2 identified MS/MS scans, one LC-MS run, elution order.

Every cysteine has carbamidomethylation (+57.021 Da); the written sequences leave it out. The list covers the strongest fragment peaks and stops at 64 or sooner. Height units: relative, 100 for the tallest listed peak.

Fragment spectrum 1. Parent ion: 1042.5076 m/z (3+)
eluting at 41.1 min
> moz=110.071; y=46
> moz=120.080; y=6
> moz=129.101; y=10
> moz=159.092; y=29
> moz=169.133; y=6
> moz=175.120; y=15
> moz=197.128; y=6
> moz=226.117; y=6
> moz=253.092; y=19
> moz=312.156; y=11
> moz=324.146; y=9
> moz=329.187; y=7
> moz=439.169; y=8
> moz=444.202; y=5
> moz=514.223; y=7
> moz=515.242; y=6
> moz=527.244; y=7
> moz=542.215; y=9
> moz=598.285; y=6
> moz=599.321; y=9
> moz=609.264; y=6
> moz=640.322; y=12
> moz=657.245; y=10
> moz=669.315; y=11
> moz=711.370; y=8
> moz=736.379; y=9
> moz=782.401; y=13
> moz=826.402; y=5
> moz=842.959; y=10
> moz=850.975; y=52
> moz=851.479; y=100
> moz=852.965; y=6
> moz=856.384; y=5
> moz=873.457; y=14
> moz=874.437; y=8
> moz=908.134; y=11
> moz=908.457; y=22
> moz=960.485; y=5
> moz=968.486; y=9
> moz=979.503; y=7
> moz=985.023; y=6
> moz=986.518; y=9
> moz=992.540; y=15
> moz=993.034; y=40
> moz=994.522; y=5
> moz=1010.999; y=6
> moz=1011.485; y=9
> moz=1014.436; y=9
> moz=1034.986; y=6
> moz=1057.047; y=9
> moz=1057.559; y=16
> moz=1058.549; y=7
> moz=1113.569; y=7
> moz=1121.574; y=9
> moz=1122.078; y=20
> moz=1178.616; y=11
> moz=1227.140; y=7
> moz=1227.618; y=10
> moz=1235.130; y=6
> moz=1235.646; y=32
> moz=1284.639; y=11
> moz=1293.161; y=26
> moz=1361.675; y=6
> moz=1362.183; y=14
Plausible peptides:
* MSWHDNLEEPADARFLNLIHHAAQGPR, 90%
Intensity explained: 46%
Peaks accounted for: {"y1+": 175.12, "y3+": 329.19, "y6+": 599.32, "y7+": 736.38, "y8+": 873.46, "y9+": 986.52, "y15++": 850.98, "y18++": 992.54, "y19++": 1057.05, "y20++": 1121.57, "y22++": 1235.13, "b4+": 542.22, "b5+": 657.25, "a4+": 514.22, "int(WHD)": 439.17, "imm(H)": 110.07, "imm(F)": 120.08, "imm(W)": 159.09, "y15++ M+1": 851.48, "y20++ M+1": 1122.08}

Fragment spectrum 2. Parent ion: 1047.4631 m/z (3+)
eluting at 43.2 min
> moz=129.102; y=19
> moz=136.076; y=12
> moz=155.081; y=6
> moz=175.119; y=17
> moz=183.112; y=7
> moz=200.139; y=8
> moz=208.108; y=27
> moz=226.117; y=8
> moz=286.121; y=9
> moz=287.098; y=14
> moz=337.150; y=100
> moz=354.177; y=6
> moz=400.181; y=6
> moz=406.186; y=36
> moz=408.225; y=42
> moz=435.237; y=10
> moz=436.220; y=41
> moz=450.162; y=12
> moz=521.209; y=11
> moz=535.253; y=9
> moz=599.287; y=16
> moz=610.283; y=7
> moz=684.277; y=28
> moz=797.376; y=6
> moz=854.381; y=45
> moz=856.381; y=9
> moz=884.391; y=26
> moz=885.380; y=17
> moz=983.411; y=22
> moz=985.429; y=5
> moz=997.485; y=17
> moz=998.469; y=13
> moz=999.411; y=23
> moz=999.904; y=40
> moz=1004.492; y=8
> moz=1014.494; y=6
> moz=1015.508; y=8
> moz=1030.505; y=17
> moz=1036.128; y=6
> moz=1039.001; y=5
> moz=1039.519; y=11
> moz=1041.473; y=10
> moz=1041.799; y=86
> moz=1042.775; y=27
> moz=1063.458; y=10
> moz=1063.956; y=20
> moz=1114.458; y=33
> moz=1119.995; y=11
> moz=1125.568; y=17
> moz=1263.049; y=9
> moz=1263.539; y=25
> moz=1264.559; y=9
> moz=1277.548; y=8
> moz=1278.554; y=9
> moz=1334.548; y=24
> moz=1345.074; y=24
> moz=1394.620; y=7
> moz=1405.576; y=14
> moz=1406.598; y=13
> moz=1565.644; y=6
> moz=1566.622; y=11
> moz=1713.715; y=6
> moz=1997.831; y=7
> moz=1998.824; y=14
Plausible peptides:
* QPQVYGNDIKPGMFCAGYMEGIYDACR, 99%
Intensity explained: 75%
Peaks accounted for: {"y1+": 175.12, "y3+": 406.19, "y4+": 521.21, "y5+": 684.28, "y6+": 797.38, "y7+": 854.38, "y8+": 983.41, "y9+": 1114.46, "y10+": 1277.55, "y11+": 1334.55, "y12+": 1405.58, "y13+": 1565.64, "y17+": 1997.83, "y17++": 999.41, "y18++": 1063.46, "y19++": 1120.00, "y22++": 1263.05, "b2+": 226.12, "b3+": 354.18, "b2-H2O+": 208.11, "b3-NH3+": 337.15, "b4-H2O+": 435.24, "b4-NH3+": 436.22, "b5-NH3+": 599.29, "b8-H2O+": 884.39, "b8-NH3+": 885.38, "b9-H2O+": 997.49, "b9-NH3+": 998.47, "b10-H2O+": 1125.57, "b25-H2O++": 1394.62, "prec-H2O+++": 1041.47, "prec-NH3+++": 1041.80, "int(PG)": 155.08, "int(PGM)": 286.12, "int(GND)": 287.10, "int(GNDI)": 400.18, "int(YGND)": 450.16, "imm(Y)": 136.08, "y17++ M+1": 999.90, "y18++ M+1": 1063.96, "y10+ M+1": 1278.55, "y17+ M+1": 1998.82}

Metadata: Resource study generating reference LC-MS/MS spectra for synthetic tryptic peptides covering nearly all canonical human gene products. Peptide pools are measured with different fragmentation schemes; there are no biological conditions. Sample conditions: run type: standard. Frag. method: HCD. The sample consists of synthetic peptides.